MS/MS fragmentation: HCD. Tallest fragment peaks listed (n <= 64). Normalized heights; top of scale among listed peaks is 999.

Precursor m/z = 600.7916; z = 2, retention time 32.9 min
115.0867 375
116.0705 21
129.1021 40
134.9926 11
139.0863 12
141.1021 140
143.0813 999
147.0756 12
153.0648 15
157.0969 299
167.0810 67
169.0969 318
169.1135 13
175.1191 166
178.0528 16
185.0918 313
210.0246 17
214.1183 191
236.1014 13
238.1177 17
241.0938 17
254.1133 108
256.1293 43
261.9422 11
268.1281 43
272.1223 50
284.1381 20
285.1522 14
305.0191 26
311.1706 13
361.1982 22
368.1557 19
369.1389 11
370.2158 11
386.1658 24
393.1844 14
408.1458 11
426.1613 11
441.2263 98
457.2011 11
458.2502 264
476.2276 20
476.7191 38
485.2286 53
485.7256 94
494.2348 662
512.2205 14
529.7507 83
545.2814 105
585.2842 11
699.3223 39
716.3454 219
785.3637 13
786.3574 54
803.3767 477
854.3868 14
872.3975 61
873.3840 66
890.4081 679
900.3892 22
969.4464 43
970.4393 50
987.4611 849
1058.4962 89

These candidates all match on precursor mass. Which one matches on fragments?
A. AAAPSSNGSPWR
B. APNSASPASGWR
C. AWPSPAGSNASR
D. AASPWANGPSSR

Final answer: A, AAAPSSNGSPWR.

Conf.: 0.99
Fragment assignments: 115.09: a2, 141.10: internal AP-CO, 143.08: b2, 157.10: internal PS-CO, 167.08: internal PS-H2O, 169.10: internal AP, 175.12: y1, 185.09: internal PS, 214.12: b3, 238.12: internal APS-H2O, 254.11: internal PSS-H2O, 256.13: internal APS, 272.12: internal PSS, 284.14: internal PW, 311.17: b4, 361.20: y2, 386.17: internal PSSN, 393.18: y7-H2O++, 441.23: y3-NH3, 458.25: y3, 485.73: y9-NH3++, 494.23: y9++, 529.75: y10++, 545.28: y4, 699.32: y6-NH3, 716.35: y6, 785.36: y7-H2O, 786.36: y7-NH3, 803.38: y7, 872.40: y8-H2O, 873.38: y8-NH3, 890.41: y8, 969.45: y9-H2O, 970.44: y9-NH3, 987.46: y9, 1058.50: y10